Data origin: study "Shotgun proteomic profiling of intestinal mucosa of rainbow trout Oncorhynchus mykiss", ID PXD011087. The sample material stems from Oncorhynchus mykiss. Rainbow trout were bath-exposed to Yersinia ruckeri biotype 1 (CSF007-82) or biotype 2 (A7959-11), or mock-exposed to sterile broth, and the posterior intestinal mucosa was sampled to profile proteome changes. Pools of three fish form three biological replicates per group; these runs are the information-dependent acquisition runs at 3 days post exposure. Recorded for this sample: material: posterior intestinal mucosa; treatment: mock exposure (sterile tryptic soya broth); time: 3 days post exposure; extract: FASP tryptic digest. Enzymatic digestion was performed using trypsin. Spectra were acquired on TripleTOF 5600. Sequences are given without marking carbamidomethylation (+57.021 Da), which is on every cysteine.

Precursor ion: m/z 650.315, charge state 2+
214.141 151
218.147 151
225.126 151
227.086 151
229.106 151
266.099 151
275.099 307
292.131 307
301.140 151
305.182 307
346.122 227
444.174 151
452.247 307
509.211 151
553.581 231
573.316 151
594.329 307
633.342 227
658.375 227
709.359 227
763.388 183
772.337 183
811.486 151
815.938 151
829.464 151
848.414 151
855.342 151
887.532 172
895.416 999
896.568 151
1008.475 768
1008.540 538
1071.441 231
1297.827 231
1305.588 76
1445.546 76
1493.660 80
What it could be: {"YQIDADAAFSAK": "99%"}
Modifications: none
Matched intensity: 34%
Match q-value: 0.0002
Neutral mass: 1298.615 Da
Residues the ladder does not order: Y1-Q2, D4-A5, A11-K12
Matched peaks: y2+ at 218.15, b2-NH3+ at 275.10, b2+ at 292.13, y3+ at 305.18, y4+ at 452.25, y6+ at 594.33, y7+ at 709.36, y9+ at 895.42